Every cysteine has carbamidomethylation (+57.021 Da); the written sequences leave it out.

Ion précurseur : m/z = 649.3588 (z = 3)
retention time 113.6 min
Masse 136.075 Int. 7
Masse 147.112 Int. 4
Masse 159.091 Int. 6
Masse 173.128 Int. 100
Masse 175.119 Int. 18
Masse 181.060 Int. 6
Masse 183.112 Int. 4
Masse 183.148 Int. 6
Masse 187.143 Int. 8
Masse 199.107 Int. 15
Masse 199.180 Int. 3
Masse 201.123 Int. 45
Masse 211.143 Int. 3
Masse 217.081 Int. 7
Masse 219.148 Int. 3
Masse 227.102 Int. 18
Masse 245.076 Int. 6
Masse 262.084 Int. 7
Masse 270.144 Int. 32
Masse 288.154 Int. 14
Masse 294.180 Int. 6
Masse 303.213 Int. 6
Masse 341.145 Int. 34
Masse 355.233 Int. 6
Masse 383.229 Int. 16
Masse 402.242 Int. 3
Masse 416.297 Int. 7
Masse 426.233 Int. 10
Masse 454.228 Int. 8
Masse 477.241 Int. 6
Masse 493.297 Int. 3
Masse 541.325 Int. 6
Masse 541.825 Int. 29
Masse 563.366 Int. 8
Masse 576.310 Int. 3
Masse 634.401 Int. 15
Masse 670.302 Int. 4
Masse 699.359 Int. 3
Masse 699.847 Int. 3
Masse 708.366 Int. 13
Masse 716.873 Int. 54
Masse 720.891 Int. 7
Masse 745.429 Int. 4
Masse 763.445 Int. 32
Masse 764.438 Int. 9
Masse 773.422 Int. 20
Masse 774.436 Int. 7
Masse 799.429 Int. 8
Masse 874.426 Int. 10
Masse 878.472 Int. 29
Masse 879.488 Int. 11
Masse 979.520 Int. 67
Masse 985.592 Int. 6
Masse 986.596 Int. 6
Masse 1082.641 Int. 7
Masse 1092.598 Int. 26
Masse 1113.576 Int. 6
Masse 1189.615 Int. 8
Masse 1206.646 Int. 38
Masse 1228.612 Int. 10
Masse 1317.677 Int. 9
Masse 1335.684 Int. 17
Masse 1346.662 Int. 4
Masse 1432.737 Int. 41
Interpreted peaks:
ion	m/z
a2	173.13
y1	175.12
b2-18	183.11
int(LP-28)	183.15
int(PE-28)	199.11
b2	201.12
int(LP)	211.14
int(TD)	217.08
int(PE)	227.10
int(DE)	245.08
b3-18	270.14
b3	288.15
y2	303.21
int(PEN)	341.15
b4-18	383.23
y3	416.30
int(LPEN)	454.23
y4	563.37
y5	634.40
int(PENLTD)	670.30
y12-17^2	708.37
y12^2	716.87
y6-18	745.43
y6	763.45
y13^2	773.42
y7	878.47
y8	979.52
y9	1092.60
y10-17	1189.62
y10	1206.65
y11-18	1317.68
y11	1335.68
y12	1432.74
Sequences that fit:
#1 SLSILPENLTDEAFIKR (prob. 99%)
Chemical formula: C87H144N22O28
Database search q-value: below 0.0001
From protein: non-specific serine/threonine protein kinase (MEDL_40619, A0A8S3TA27)
Residues: 307-323
Residues whose order the peaks leave open: S1-L2

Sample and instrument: This one is from Mytilus edulis. Sample conditions: material: digestive gland mitochondria; extract: phosphoprotein enrichment; treatment: hypoxia-reoxygenation (10 min anoxia, 15 min reoxygenation). Proteolysis was carried out with trypsin. The measurements were made on Q Exactive.